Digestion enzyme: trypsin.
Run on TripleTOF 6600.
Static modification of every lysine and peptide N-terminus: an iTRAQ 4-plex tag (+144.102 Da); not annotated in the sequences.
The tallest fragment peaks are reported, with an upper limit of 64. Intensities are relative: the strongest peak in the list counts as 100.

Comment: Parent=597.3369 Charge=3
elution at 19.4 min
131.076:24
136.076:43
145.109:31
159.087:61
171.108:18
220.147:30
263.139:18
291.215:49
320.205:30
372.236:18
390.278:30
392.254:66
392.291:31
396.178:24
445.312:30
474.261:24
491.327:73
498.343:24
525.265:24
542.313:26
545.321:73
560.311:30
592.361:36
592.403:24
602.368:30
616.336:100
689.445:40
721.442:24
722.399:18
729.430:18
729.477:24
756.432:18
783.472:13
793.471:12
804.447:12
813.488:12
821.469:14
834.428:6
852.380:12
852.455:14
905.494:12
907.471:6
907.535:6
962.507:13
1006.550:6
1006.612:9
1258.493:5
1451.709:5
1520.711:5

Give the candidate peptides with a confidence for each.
{"LSEAALVSADPTVTK": 0.90}

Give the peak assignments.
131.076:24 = ?
136.076:43 = ?
145.109:31 = tag ion
159.087:61 = ?
171.108:18 = ?
220.147:30 = ?
263.139:18 = ?
291.215:49 = y1
320.205:30 = ?
372.236:18 = ?
390.278:30 = ?
392.254:66 = y2
392.291:31 = ?
396.178:24 = ?
445.312:30 = ?
474.261:24 = b3
491.327:73 = y3
498.343:24 = ?
525.265:24 = ?
542.313:26 = ?
545.321:73 = b4
560.311:30 = ?
592.361:36 = y4
592.403:24 = ?
602.368:30 = ?
616.336:100 = b5
689.445:40 = y5
721.442:24 = ?
722.399:18 = ?
729.430:18 = b6
729.477:24 = ?
756.432:18 = ?
783.472:13 = ?
793.471:12 = ?
804.447:12 = y6
813.488:12 = ?
821.469:14 = ?
834.428:6 = ?
852.380:12 = ?
852.455:14 = ?
905.494:12 = ?
907.471:6 = ?
907.535:6 = ?
962.507:13 = y8
1006.550:6 = ?
1006.612:9 = ?
1258.493:5 = ?
1451.709:5 = ?
1520.711:5 = ?

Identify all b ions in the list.
b3, b4, b5 and b6.

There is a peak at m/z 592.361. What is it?
That's y4 at m/z 592.361, in other words the last 4 residues (TVTK), charge 1+.